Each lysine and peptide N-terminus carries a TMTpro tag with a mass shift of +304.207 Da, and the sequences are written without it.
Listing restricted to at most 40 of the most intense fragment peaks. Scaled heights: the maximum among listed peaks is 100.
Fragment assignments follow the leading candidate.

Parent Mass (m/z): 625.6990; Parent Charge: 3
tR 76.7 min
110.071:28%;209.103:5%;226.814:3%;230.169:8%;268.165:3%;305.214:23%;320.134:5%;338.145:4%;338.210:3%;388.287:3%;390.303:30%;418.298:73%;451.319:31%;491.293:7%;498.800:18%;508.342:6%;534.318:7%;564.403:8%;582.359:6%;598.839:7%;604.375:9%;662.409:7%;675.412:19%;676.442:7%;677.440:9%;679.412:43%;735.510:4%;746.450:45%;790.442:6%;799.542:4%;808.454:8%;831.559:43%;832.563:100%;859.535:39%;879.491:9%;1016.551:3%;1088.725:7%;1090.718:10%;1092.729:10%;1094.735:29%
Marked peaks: 110.071 [immonium H]; 209.103 [int(HA)]; 305.214 [cleaved tag]; 320.134 [int(HAE-H2O)]; 338.145 [int(HAE)]; 451.319 [y1]; 491.293 [b1]; 498.800 [b6++]; 534.318 [b7++]; 582.359 [y2]; 598.839 [b8++]; 604.375 [b2]; 675.412 [b3]; 679.412 [y3]; 746.450 [b4]; 790.442 [y4-H2O]; 808.454 [y4]; 859.535 [b5]; 879.491 [y5]; 1016.551 [y6]
Best candidate: WLAAIHAEPMK (0.99)
Elemental formula: C75[13C]14H141N17[15N]4O20S; Matched intensity: 47%; Order taken from the database: none

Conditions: The digestion used trypsin. The instrument in this experiment was Orbitrap Fusion Lumos.